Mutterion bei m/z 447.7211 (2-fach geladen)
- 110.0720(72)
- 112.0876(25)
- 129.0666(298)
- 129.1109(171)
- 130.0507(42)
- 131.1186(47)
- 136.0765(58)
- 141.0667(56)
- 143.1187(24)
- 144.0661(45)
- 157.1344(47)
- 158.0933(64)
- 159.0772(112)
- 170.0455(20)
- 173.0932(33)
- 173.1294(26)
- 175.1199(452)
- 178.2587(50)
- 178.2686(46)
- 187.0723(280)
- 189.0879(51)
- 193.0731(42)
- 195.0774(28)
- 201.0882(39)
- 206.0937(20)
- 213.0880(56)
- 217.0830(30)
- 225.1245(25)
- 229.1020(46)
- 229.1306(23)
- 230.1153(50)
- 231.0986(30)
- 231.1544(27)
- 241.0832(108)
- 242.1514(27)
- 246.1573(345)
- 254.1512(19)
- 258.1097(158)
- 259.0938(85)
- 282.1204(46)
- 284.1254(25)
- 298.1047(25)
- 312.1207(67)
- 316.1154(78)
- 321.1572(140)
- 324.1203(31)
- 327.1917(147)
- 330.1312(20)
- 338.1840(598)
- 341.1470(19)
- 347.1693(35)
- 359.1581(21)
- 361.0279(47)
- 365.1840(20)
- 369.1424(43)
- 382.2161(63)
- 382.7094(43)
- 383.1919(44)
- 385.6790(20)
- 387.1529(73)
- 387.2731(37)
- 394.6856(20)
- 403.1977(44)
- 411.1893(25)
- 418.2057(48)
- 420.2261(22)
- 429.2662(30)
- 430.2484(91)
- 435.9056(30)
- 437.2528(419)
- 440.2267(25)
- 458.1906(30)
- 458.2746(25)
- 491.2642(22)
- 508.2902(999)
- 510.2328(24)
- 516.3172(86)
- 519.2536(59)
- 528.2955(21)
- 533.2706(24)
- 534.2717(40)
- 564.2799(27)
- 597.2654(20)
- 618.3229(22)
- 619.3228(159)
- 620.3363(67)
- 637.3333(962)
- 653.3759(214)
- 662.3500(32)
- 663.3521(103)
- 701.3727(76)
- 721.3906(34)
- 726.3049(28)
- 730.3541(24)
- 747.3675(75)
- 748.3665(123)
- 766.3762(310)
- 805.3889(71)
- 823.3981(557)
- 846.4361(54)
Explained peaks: {"y1 +R": 175.1199, "y2 +Y": 338.1840, "y3 +V": 437.2528, "y4 +A": 508.2902, "y5 +E": 637.3333, "y6 +E": 766.3762, "y7 +G": 823.3981, "b2 +AG": 129.0666, "b3 +E": 258.1097, "b4 +E": 387.1529, "b5 +A": 458.1906, "y1-NH3": 158.0933, "y2-NH3": 321.1572, "y3-NH3": 420.2261, "y4-NH3": 491.2642, "y5-H2O": 619.3228, "y6-H2O": 748.3665, "y7-H2O": 805.3889, "y7-H2O^2+": 403.1977, "b4-H2O": 369.1424, "a3": 230.1153, "a4": 359.1581, "int(GE-CO)": 159.0772, "int(EA-CO)": 173.0932, "int(GE)": 187.0723, "int(EA)": 201.0882, "int(EE-CO)": 231.0986, "int(EE-H2O)": 241.0832, "int(EE)": 259.0938, "int(GEE-H2O)": 298.1047, "int(EEA-H2O)": 312.1207, "int(GEE)": 316.1154, "int(EEA)": 330.1312, "R-NH3 immonium": 112.0876, "Y immonium": 136.0765}
Peptide matches:
1. AGEEAVYR 99%
Modifications: none
Molecular formula: C38H59N11O14
Monoisotopic mass: 893.4243 Da
Mass error: +3.7 ppm
Explained intensity: 67%
Bonds covered: 7 of 7
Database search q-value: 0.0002
Protein match: Cytochrome-c-type biogenesis protein (cycH, Q2KAP2)
Organism: Rhizobium etli
Order not fixed by the main ion series: none

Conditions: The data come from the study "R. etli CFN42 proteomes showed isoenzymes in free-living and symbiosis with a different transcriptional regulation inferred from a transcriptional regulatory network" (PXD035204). Sample from Rhizobium etli CFN 42. Conditions of this sample: strain: CFN42; material: bacteroids from root nodules; setting: symbiosis with Phaseolus vulgaris; time: 18 days post-inoculation. The peptides result from digestion with trypsin. Peptides were fragmented with HCD and the spectra were recorded on LTQ.